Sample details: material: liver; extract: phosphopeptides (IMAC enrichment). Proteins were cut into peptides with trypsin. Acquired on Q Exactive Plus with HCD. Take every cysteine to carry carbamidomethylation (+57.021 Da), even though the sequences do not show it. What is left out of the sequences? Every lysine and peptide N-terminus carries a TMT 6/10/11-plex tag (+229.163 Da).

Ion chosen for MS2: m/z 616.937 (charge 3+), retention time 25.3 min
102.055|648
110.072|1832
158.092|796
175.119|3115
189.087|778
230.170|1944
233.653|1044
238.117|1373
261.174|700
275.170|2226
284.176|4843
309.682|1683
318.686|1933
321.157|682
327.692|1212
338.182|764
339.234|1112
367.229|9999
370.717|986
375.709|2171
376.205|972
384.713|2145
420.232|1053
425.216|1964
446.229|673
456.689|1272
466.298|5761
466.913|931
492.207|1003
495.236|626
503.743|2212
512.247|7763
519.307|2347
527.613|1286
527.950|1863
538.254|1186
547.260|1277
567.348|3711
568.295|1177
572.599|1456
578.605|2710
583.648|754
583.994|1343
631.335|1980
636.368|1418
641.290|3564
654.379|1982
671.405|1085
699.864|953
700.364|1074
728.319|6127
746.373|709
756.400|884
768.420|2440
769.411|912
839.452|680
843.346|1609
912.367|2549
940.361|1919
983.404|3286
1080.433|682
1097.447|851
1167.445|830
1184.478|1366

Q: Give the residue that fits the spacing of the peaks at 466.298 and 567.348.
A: The separation is 101.050, consistent with threonine (T) at residue mass 101.048.

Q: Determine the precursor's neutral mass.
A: Multiplying (m/z − 1.00728) by 3 gives a neutral mass of 1847.789 Da.

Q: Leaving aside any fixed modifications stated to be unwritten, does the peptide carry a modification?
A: The answer is yes: phosphorylation on S7.

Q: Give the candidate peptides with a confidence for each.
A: HVTSNAS(ph)DSESSYR, 0.99

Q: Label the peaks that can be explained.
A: 102.055 = imm E | 110.072 = imm H | 158.092 = y1-NH3 | 175.119 = y1 | 189.087 = internal TS | 230.170 = tag ion | 233.653 = b2++ | 275.170 = b3-H2O++ | 284.176 = b3++ | 318.686 = b4-H2O++ | 321.157 = y2-NH3 | 327.692 = b4++ | 338.182 = y2 | 339.234 = a1 | 367.229 = b1 | 375.709 = b5-H2O++ | 376.205 = b5-NH3++ | 384.713 = b5++ | 420.232 = b6++ | 425.216 = y3 | 456.689 = y8-H3PO4++ | 466.298 = b2 | 492.207 = y9-H3PO4++ | 512.247 = y4 | 567.348 = b3 | 636.368 = b4-H2O | 641.290 = y5 | 654.379 = b4 | 728.319 = y6 | 768.420 = b5 | 839.452 = b6 | 843.346 = y7 | 912.367 = y8-H3PO4 | 983.404 = y9-H3PO4 | 1097.447 = y10-H3PO4 | 1184.478 = y11-H3PO4